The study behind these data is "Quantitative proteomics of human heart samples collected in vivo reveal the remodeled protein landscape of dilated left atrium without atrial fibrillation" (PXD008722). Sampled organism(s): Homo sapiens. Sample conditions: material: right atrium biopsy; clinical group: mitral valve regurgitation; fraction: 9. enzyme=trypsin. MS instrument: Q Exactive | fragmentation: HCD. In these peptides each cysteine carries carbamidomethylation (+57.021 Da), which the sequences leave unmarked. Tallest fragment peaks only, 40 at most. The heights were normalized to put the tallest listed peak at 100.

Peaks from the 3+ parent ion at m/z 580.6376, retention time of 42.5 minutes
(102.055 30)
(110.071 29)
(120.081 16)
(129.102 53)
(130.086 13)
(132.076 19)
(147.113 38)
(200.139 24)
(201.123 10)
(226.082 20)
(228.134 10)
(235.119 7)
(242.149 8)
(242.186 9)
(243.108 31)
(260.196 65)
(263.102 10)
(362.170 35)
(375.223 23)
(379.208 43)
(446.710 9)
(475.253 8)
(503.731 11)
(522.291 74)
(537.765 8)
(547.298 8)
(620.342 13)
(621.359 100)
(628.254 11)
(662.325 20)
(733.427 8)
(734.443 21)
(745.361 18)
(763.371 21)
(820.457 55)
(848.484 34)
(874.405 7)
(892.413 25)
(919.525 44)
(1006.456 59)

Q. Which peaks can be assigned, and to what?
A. y1 = 147.113 | y2 = 260.196 | y3 = 375.223 | y4 = 522.291 | y5 = 621.359 | y6 = 734.443 | y7 = 848.484 | b2 = 242.149 | b3 = 379.208 | b5 = 547.298 | b6 = 662.325 | b7 = 763.371 | b8 = 892.413 | b8 2+ = 446.710 | b9 = 1006.456 | b9 2+ = 503.731 | y1-H2O = 129.102 | y1-NH3 = 130.086 | y2-H2O = 242.186 | b7-H2O = 745.361 | b8-H2O = 874.405 | int. NI-CO = 200.139 | int. NI = 228.134 | int. HP = 235.119 | int. FD = 263.102 | int. VFD = 362.170 | int. IVFD = 475.253 | int. PADTEN = 628.254 | immonium E = 102.055 | immonium H = 110.071 | immonium F = 120.081

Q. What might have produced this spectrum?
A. IQHPADTENIVFDLK (firm)